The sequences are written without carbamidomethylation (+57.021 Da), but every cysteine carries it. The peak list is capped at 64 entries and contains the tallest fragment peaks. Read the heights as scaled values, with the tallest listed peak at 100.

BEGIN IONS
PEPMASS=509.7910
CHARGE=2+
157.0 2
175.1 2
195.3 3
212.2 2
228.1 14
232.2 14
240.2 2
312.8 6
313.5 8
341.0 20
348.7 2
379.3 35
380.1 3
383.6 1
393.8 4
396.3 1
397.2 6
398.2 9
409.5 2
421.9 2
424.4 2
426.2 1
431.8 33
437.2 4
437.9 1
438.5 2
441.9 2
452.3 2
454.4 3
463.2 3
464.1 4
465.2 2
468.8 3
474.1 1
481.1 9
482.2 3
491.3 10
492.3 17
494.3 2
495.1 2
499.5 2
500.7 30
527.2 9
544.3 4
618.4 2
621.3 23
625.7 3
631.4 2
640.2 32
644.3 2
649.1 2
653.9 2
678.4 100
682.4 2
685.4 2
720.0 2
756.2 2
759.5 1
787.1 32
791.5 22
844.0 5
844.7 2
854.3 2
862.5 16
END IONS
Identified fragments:
ion	m/z
y2	232.2
y3	379.3
y4	492.3
y5	621.3
y6	678.4
y7	791.5
y8	862.5
y8(2+)	431.8
y9(2+)	481.1
b3	228.1
b4	341.0
b5	398.2
b6	527.2
b7	640.2
b8	787.1
p-18(2+)	500.7
Best candidate: GVALGELFGR
Conf.: very strong
Not ruled out: -
PTMs: none
Chemical formula: C46H75N13O13
Calculated mass: 1017.5607 Da
Precursor mass error: +6.6 ppm
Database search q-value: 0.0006

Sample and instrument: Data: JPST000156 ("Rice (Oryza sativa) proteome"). Taxonomy: Oryza sativa. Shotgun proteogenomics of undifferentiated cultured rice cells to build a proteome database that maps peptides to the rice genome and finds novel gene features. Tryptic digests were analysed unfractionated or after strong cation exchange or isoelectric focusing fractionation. Experimental condition: material: undifferentiated cultured cells; extract: tryptic digest; fraction: IEF fraction 4. Digestion enzyme: trypsin. Instrument = LTQ Orbitrap. Fragment m/z values are accurate only to about 0.5.